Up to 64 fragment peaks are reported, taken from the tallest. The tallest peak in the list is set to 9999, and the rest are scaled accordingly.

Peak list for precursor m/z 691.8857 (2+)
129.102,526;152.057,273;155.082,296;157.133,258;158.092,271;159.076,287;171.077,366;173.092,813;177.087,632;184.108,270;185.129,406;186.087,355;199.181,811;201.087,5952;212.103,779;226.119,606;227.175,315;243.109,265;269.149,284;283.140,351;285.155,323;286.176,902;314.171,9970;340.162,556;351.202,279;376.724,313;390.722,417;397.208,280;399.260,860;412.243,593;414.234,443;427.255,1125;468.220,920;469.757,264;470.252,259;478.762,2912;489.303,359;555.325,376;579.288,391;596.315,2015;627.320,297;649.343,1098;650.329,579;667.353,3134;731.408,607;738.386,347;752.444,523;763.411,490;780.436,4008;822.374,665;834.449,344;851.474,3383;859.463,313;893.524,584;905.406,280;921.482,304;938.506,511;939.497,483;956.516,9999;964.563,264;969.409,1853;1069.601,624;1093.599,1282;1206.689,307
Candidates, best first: {"AEIIPQNQKAIAS": "very high"}
PTMs: none
Formula: C60H103N17O20
Monoisotopic mass: 1381.7565 Da
Mass error: +0.2 ppm
Explained intensity: 68%
Bonds covered: 8 of 12
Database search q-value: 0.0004
Observed mass: 1381.757 Da
Order taken from the database: A1-E2, N7-Q8, K9-A10, A12-S13
Peaks accounted for:
157.133  AI-CO internal
159.076  y2-H2O
173.092  a2
177.087  y2
185.129  AI internal
199.181  II-CO internal
201.087  b2
226.119  PQ internal
227.175  II internal
243.109  QN internal
286.176  a3
314.171  b3
340.162  PQN internal
399.260  a4
427.255  b4
468.220  PQNQ internal
469.757  y9-H2O++
470.252  y9-NH3++
478.762  y9++
489.303  y5
596.315  PQNQK internal
667.353  PQNQKA internal
731.408  y7
859.463  y8
938.506  y9-H2O
939.497  y9-NH3
956.516  y9
1069.601  y10
1093.599  b10
1206.689  b11

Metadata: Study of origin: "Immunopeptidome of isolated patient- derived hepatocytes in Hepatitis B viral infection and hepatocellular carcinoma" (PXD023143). The specimen is from Homo sapiens. Sample conditions: extract: HLA-I bound peptides (immunoprecipitation). The samples were not digested with a protease. Tandem mass spectra were obtained on Orbitrap Fusion Lumos by means of HCD fragmentation.